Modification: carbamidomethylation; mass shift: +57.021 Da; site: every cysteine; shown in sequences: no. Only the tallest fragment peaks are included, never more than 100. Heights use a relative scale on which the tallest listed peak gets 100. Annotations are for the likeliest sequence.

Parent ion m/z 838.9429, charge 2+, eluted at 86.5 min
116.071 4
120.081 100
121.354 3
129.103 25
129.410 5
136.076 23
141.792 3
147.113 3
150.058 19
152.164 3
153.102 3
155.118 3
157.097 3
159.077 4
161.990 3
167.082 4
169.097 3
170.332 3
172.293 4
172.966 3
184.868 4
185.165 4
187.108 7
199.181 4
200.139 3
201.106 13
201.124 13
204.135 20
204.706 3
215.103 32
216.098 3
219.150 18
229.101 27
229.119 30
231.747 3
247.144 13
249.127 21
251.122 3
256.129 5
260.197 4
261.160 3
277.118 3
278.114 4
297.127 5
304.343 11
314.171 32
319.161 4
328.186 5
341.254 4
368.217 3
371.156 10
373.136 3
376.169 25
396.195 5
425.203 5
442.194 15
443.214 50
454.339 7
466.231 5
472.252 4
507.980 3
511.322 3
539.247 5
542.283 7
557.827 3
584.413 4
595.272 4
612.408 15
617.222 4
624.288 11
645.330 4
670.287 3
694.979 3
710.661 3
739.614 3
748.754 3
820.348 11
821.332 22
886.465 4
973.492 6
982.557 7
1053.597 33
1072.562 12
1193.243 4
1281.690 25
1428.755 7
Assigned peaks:
150.058: y(1)
249.127: y(2)
396.195: y(3)
624.288: y(5)
341.254: b(3)
454.339: b(4)
612.408: b(6)
982.557: b(10)
1053.597: b(11)
1281.690: b(13)
1428.755: b(14)
584.413: a(6)
256.129: int. SAP
371.156: int. PSAD
376.169: int. PMF
442.194: int. PSADA
539.247: int. PSADAP
120.081: immonium F
Matches: {"KVIISAPSADAPMFVM": 0.99}
Mods: none
Molecular formula: C76H125N17O21S2
Precursor mass error: +2.1 ppm
Intensity explained: 37%
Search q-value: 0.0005
Observed mass: 1675.871 Da

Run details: Digestion: trypsin. Analysis was carried out on Q Exactive.